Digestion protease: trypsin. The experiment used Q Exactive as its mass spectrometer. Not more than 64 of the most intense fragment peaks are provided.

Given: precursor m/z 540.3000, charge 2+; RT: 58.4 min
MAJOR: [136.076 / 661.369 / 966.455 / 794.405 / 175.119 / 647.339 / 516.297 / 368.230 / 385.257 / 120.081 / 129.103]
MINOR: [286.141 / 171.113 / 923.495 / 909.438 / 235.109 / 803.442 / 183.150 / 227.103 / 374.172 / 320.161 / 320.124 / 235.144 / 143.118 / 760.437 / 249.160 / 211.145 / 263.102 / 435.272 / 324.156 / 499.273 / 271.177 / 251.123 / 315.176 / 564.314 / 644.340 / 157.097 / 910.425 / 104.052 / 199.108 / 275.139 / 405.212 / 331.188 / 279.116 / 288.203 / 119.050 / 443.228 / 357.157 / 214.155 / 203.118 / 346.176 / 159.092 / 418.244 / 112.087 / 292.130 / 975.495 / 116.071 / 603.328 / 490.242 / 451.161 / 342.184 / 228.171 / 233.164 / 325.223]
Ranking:
1. GVYVPEFLR | very strong, 99%
Modified residues: none | Formula: C52H78N12O13 | Theoretical neutral mass: 1078.5811 Da | Error: +4.0 ppm | Share of listed intensity explained: 44% | Bond coverage: 7 of 8 | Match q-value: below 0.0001 | Precursor neutral mass: 1078.585 Da | Residues the ladder does not order: G1-V2
Explained peaks:
112.087: imm. R-NH3
120.081: imm. F
129.103: a2
136.076: imm. Y
157.097: b2
175.119: y1
199.108: int(PE-CO)
227.103: int(PE)
271.177: y2-NH3
288.203: y2
320.161: b3
331.188: y5 2+
374.172: int(PEF)
418.244: y3-NH3
435.272: y3
564.314: y4
644.340: y5-NH3
661.369: y5
760.437: y6
923.495: y7
Probable second peptide in the scan: LGDFMMPIR (2+), giving b2 171.113, b3 286.141, y3 385.257, y4 516.297, y5 647.339, y6 794.405, y7 909.438, y8 966.455